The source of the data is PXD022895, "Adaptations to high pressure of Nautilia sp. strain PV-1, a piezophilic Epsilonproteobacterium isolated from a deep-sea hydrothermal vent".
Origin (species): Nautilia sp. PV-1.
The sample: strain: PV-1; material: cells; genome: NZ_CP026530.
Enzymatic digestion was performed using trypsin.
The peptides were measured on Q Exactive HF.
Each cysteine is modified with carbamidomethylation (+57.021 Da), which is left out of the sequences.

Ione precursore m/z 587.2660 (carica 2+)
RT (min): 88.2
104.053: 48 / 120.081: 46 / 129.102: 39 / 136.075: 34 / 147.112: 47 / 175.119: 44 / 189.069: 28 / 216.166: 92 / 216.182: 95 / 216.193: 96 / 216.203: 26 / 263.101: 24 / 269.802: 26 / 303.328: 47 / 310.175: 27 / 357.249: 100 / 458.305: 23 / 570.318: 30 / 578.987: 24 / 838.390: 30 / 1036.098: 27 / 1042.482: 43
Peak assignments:
y1+ +K 147.112
y2+ +Y 310.175
y7+ 838.390
y9+ +GF 1042.482
b2+ +MG 189.069
y1-H2O+ 129.102
immonium M 104.053
immonium F 120.081
immonium Y 136.075
First choice: MGFDDNALYK, 0.99
Intensity explained: 34%; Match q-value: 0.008; Source protein: Succinate--CoA ligase [ADP-forming] subunit beta (sucC, B9L5I6); Position in protein: 216-225; Stretches of unproven order: D4-L8